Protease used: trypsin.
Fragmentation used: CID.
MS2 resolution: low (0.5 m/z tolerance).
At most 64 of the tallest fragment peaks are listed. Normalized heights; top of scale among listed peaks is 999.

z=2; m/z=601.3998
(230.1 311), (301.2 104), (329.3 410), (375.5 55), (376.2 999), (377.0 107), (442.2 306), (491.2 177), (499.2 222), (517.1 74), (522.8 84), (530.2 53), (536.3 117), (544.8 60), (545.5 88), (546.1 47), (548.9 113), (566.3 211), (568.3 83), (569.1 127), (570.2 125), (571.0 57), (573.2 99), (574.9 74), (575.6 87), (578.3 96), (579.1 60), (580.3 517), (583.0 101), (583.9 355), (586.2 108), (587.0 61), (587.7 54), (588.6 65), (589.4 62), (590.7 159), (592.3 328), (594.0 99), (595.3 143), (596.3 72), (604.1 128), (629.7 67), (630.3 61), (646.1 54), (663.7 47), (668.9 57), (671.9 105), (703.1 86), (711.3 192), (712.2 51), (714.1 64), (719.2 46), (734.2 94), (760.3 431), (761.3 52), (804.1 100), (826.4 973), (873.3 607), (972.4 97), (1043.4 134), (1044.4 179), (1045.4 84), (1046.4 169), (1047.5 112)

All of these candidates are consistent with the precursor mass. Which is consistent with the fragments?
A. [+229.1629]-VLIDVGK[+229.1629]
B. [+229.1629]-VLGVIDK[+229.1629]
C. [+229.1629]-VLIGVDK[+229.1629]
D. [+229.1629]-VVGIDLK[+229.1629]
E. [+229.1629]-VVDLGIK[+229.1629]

Choice B, [+229.1629]-VLGVIDK[+229.1629]. b and y ions matched in the spectrum: 6 for A, 11 for B, 9 for C, 5 for D and 5 for E.

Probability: 0.99
Fragment annotation: 376.2 y1, 491.2 y2, 604.1 y3, 703.1 y4, 760.3 y5, 873.3 y6, 329.3 b1, 442.2 b2, 499.2 b3, 711.3 b5, 826.4 b6, 586.2 y3-H2O, 580.3 b4-H2O, 301.2 a1, 592.3 precursor-H2O++, 377.0 y1 isotope, 712.2 b5 isotope, 761.3 y5 isotope